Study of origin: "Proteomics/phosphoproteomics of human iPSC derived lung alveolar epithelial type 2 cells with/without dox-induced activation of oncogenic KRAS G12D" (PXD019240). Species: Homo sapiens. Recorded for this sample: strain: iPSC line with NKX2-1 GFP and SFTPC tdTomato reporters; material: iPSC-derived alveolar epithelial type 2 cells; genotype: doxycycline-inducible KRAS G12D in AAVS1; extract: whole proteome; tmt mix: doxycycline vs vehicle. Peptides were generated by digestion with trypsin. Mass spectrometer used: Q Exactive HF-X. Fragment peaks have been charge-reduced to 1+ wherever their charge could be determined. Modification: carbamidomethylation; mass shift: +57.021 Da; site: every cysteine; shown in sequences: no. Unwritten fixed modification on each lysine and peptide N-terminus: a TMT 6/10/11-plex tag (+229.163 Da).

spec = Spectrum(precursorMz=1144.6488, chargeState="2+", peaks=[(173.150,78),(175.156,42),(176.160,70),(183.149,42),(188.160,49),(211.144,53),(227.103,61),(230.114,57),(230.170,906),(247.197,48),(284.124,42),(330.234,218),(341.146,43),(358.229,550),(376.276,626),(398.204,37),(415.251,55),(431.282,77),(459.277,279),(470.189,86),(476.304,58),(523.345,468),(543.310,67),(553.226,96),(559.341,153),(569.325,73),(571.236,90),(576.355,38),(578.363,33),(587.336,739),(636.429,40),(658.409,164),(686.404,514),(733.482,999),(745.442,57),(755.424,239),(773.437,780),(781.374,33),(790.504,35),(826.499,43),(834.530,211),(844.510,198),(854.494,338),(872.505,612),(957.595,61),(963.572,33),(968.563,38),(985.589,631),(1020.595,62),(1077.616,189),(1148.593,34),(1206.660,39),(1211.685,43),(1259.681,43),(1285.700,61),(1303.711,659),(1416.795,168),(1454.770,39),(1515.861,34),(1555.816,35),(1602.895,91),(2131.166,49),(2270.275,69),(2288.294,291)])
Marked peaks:
- 376.276: y1
- 523.345: y2
- 636.429: y3
- 733.482: y4
- 834.530: y5
- 963.572: y6
- 1020.595: y7
- 1077.616: y8
- 1206.660: y9
- 1303.711: y10
- 1416.795: y11
- 1515.861: y12
- 1602.895: y13
- 358.229: b1
- 459.277: b2
- 587.336: b3
- 686.404: b4
- 773.437: b5
- 872.505: b6
- 985.589: b7
- 1211.685: b9
- 1454.770: b12
- 1555.816: b13
- 1285.700: y10-H2O
- 569.325: b3-H2O
- 755.424: b5-H2O
- 854.494: b6-H2O
- 968.563: b7-NH3
- 330.234: a1
- 431.282: a2
- 559.341: a3
- 658.409: a4
- 745.442: a5
- 844.510: a6
- 957.595: a7
- 2288.294: p
- 183.149: LP-CO internal
- 211.144: LP internal
- 227.103: PE internal
- 230.114: TQ internal
- 284.124: PEG internal
- 341.146: PEGG internal
- 470.189: PEGGE internal
- 571.236: PEGGET internal
- 230.170: tag ion
Proposed sequence: QTQVSVLPEGGETPLFK
Confidence: 99%
Share of listed intensity explained: 92%
Bonds covered: 16 of 16
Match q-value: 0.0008
Neutral mass: 2287.283 Da
Residues whose order the peaks leave open: none